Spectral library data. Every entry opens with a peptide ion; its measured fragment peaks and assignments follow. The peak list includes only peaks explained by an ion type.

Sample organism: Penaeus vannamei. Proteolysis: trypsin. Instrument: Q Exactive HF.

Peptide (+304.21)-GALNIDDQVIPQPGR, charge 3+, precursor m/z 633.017
1) mass 101.071, abundance 12, annotation imm. Q
2) mass 175.119, abundance 33, annotation y1
3) mass 277.656, abundance 12, annotation y5²⁺
4) mass 312.165, abundance 17, annotation y3-NH3
5) mass 329.192, abundance 30, annotation y3
6) mass 359.119, abundance 6, annotation DDQ internal
7) mass 362.231, abundance 10, annotation b1
8) mass 405.275, abundance 9, annotation a2
9) mass 433.268, abundance 29, annotation b2
10) mass 546.353, abundance 24, annotation b3
11) mass 554.305, abundance 100, annotation y5
12) mass 660.396, abundance 53, annotation b4
13) mass 667.388, abundance 33, annotation y6
14) mass 766.459, abundance 17, annotation y7
15) mass 773.482, abundance 13, annotation b5
16) mass 888.508, abundance 11, annotation b6
17) mass 1003.541, abundance 12, annotation b7
18) mass 1124.578, abundance 6, annotation y10
19) mass 1131.596, abundance 15, annotation b8
Estimated confidence: 99%

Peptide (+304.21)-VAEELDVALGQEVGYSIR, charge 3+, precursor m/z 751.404
1) mass 101.071, abundance 5, annotation imm. Q
2) mass 102.055, abundance 10, annotation imm. E
3) mass 136.076, abundance 20, annotation imm. Y
4) mass 157.134, abundance 6, annotation AL-CO internal
5) mass 158.093, abundance 4, annotation y1-NH3
6) mass 171.113, abundance 5, annotation VA internal
7) mass 173.129, abundance 4, annotation SI-CO internal
8) mass 175.119, abundance 24, annotation y1
9) mass 185.129, abundance 5, annotation AL internal
10) mass 186.087, abundance 13, annotation GQ internal
11) mass 187.108, abundance 4, annotation DV-CO internal
12) mass 201.087, abundance 5, annotation AE internal
13) mass 201.124, abundance 5, annotation SI internal
14) mass 215.103, abundance 5, annotation DV internal
15) mass 229.119, abundance 14, annotation LD internal
16) mass 241.082, abundance 5, annotation EE-H2O internal
17) mass 258.109, abundance 6, annotation QE internal
18) mass 259.092, abundance 5, annotation EE internal
19) mass 286.139, abundance 10, annotation DVA internal
20) mass 288.203, abundance 5, annotation y2
21) mass 299.171, abundance 4, annotation LGQ internal
22) mass 315.129, abundance 7, annotation GQE internal
23) mass 340.151, abundance 6, annotation ELD-H2O internal
24) mass 358.161, abundance 7, annotation ELD internal
25) mass 375.235, abundance 16, annotation y3
26) mass 404.280, abundance 39, annotation b1
27) mass 467.240, abundance 5, annotation y8-H2O²⁺
28) mass 475.317, abundance 15, annotation b2
29) mass 538.297, abundance 10, annotation y4
30) mass 595.320, abundance 43, annotation y5
31) mass 604.356, abundance 21, annotation b3
32) mass 694.389, abundance 40, annotation y6
33) mass 733.402, abundance 40, annotation b4
34) mass 823.431, abundance 21, annotation y7
35) mass 846.482, abundance 11, annotation b5
36) mass 951.488, abundance 18, annotation y8
37) mass 961.514, abundance 100, annotation b6
38) mass 991.490, abundance 7, annotation y9-NH3
39) mass 1008.512, abundance 71, annotation y9
40) mass 1060.587, abundance 22, annotation b7
41) mass 1121.594, abundance 23, annotation y10
42) mass 1131.620, abundance 39, annotation b8
43) mass 1192.635, abundance 15, annotation y11
Estimated confidence: 99%

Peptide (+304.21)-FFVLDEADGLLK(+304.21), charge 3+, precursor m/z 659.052
1) mass 102.055, abundance 19, annotation imm. E
2) mass 244.093, abundance 7, annotation ADG internal
3) mass 282.702, abundance 5, annotation y2²⁺
4) mass 298.103, abundance 6, annotation DEA-H2O internal
5) mass 305.209, abundance 17, annotation tag ion
6) mass 316.113, abundance 7, annotation DEA internal
7) mass 358.161, abundance 9, annotation LDE internal
8) mass 451.316, abundance 100, annotation y1
9) mass 564.399, abundance 74, annotation y2
10) mass 571.352, abundance 8, annotation a2
11) mass 599.347, abundance 42, annotation b2
12) mass 670.424, abundance 6, annotation a3
13) mass 677.486, abundance 7, annotation y3
14) mass 698.415, abundance 57, annotation b3
15) mass 734.502, abundance 13, annotation y4
16) mass 762.424, abundance 13, annotation y11²⁺
17) mass 811.499, abundance 23, annotation b4
18) mass 849.533, abundance 9, annotation y5
19) mass 926.531, abundance 35, annotation b5
20) mass 1055.574, abundance 14, annotation b6
21) mass 1241.631, abundance 5, annotation b8
22) mass 1298.645, abundance 19, annotation b9
Estimated confidence: 99%

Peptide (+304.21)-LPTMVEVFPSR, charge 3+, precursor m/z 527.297
1) mass 102.055, abundance 8, annotation imm. E
2) mass 104.053, abundance 29, annotation imm. M
3) mass 112.087, abundance 2, annotation imm. R-NH3
4) mass 157.097, abundance 4, annotation PS-CO internal
5) mass 171.113, abundance 4, annotation PT-CO internal
6) mass 175.119, abundance 20, annotation y1
7) mass 180.106, abundance 4, annotation y3²⁺
8) mass 181.097, abundance 7, annotation PT-H2O internal
9) mass 185.093, abundance 3, annotation PS internal
10) mass 199.107, abundance 6, annotation PT internal
11) mass 201.124, abundance 12, annotation VE-CO internal
12) mass 203.121, abundance 7, annotation MV-CO internal
13) mass 229.118, abundance 13, annotation VE internal
14) mass 231.117, abundance 2, annotation MV internal
15) mass 245.125, abundance 3, annotation y2-NH3
16) mass 262.151, abundance 3, annotation y2
17) mass 305.210, abundance 13, annotation tag ion
18) mass 312.137, abundance 4, annotation PTM-H2O internal
19) mass 330.148, abundance 3, annotation PTM internal
20) mass 341.193, abundance 3, annotation y3-H2O
21) mass 342.177, abundance 22, annotation y3-NH3
22) mass 359.203, abundance 35, annotation y3
23) mass 360.159, abundance 2, annotation MVE internal
24) mass 390.298, abundance 8, annotation a1
25) mass 418.294, abundance 100, annotation b1
26) mass 429.217, abundance 2, annotation PTMV internal
27) mass 489.247, abundance 6, annotation y4-NH3
28) mass 506.272, abundance 39, annotation y4
29) mass 558.258, abundance 2, annotation PTMVE internal
30) mass 588.403, abundance 2, annotation a3
31) mass 598.385, abundance 28, annotation b3-H2O
32) mass 605.341, abundance 38, annotation y5
33) mass 616.395, abundance 24, annotation b3
34) mass 716.375, abundance 6, annotation y6-H2O
35) mass 729.422, abundance 5, annotation b4-H2O
36) mass 734.383, abundance 43, annotation y6
37) mass 747.435, abundance 19, annotation b4
38) mass 833.451, abundance 19, annotation y7
39) mass 846.507, abundance 3, annotation b5
40) mass 964.493, abundance 6, annotation y8
41) mass 975.547, abundance 5, annotation b6
42) mass 1065.545, abundance 3, annotation y9
Estimated confidence: 99%